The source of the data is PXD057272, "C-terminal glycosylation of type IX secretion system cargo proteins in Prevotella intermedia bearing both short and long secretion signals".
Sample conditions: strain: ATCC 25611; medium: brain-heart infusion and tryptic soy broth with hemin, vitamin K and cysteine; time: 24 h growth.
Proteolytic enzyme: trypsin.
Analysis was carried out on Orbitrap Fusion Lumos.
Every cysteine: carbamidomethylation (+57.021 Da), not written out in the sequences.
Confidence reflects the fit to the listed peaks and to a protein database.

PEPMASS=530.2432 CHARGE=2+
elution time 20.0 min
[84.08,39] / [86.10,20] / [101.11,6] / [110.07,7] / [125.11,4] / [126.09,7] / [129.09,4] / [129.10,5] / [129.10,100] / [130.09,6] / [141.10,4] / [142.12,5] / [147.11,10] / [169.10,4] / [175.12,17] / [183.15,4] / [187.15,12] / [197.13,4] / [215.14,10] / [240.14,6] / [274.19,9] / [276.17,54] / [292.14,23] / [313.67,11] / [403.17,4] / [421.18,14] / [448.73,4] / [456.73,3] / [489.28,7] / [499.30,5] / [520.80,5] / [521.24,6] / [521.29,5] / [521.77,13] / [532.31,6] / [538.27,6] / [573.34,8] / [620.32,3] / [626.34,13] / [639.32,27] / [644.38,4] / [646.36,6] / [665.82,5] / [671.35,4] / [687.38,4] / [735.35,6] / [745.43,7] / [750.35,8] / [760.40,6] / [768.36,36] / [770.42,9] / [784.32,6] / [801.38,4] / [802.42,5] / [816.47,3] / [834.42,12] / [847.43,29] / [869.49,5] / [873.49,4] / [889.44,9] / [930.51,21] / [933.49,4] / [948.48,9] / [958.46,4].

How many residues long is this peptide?
Peptide length = 8 residues.

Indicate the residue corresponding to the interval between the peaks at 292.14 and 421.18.
The difference is 129.04, which corresponds to glutamate (E), residue mass 129.04.

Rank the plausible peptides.
- M(diox)KETFDTR | 0.90

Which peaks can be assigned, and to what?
[(84.08, "immonium K-NH3"), (101.11, "immonium K"), (175.12, "y1"), (276.17, "y2"), (292.14, "b2"), (403.17, "b3-H2O"), (421.18, "b3"), (448.73, "y7^2"), (521.24, "precursor-H2O^2"), (538.27, "y4"), (639.32, "y5"), (750.35, "y6-H2O"), (768.36, "y6"), (784.32, "b6")]

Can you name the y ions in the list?
y1, y2, y4, y5, y6 and y7.